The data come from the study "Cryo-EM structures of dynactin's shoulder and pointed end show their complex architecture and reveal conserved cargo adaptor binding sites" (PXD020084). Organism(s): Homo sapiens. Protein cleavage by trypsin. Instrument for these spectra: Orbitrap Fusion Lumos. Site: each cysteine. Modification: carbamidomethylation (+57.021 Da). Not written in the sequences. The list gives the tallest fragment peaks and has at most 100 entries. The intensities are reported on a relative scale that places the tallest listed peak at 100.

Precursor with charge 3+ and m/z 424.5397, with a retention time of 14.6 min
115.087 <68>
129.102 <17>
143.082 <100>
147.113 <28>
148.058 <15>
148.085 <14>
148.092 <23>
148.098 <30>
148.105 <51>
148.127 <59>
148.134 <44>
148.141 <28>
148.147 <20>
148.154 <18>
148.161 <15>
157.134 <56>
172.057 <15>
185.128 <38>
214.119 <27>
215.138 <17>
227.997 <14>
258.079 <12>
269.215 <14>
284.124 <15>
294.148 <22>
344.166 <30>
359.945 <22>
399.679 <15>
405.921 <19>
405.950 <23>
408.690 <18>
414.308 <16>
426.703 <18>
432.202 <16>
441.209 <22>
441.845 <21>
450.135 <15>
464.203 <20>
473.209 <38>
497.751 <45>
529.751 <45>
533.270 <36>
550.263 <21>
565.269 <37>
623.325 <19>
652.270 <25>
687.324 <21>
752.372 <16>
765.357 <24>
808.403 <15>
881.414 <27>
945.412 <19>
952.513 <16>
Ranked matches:
* AAALEEHNAAM[+15.9949]K, 99%
Modified residues: oxidation on M11 | Monoisotopic mass: 1270.5976 Da | Bond coverage: 8 of 11 | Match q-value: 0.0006 | Organism: Homo sapiens | Measured neutral mass: 1270.597 Da | Stretches of unproven order: N8-A10
Peak assignments: y1 +K 147.113, y2 +M[+15.9949] 294.148, y5 +NAA 550.263, y6 +H 687.324, y6^2+ 344.166, y7^2+ +E 408.690, y8 +E 945.412, y8^2+ 473.209, y9^2+ +L 529.751, y10^2+ +A 565.269, b2 +AA 143.082, b3 +A 214.119, y1-H2O 129.102, y6-CH4SO 623.325, y7-CH4SO 752.372, y7-H2O^2+ 399.679, y8-CH4SO 881.414, y8-CH4SO^2+ 441.209, y8-H2O^2+ 464.203, y9-CH4SO^2+ 497.751, y10-CH4SO^2+ 533.270, a2 115.087